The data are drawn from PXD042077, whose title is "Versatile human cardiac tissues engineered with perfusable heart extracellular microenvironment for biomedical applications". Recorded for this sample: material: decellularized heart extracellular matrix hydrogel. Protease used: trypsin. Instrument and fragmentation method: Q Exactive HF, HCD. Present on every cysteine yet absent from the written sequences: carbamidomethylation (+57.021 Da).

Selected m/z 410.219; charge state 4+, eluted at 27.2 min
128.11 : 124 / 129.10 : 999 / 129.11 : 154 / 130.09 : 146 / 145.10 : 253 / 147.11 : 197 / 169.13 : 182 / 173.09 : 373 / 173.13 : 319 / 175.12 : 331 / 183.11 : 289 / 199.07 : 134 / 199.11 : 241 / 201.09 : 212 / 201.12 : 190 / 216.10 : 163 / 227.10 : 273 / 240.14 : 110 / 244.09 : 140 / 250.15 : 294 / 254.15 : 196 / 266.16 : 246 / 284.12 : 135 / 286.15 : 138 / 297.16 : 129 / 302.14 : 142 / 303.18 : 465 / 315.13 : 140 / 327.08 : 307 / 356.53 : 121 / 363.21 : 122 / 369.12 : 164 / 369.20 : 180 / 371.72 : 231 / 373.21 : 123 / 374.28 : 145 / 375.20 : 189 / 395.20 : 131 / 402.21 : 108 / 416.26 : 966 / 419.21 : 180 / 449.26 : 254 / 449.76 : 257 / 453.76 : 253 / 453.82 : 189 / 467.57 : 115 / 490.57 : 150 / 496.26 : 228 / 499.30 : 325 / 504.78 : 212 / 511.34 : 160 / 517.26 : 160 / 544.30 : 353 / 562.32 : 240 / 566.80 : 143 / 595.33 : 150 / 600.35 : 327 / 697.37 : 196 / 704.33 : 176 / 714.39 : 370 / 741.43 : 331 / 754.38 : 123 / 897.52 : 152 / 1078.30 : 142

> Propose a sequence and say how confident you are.
1. VTAENPEGVTEHKVK | near certain, 99%

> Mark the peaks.
y1 147.11 | y3 374.28 | y4 511.34 | y6 741.43 | y8 897.52 | y8++ 449.26 | y10+++ 375.20 | b2 201.12 | y1-H2O 129.10 | y1-NH3 130.09 | y9-H2O++ 504.78 | b2-H2O 183.11 | b3-H2O 254.15 | a2 173.13 | internal-PEG 284.12 | internal-TAE 302.14 | internal-AEN 315.13 | internal-TEHK 496.26 | y8++ M+1 449.76

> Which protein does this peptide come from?
Titin (A0A8D0P1X1), residues 1862 to 1876 (not unique: other genes encoding it, 31).

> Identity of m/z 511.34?
m/z 511.34 is y4: the last 4 residues (HKVK), charge 1+.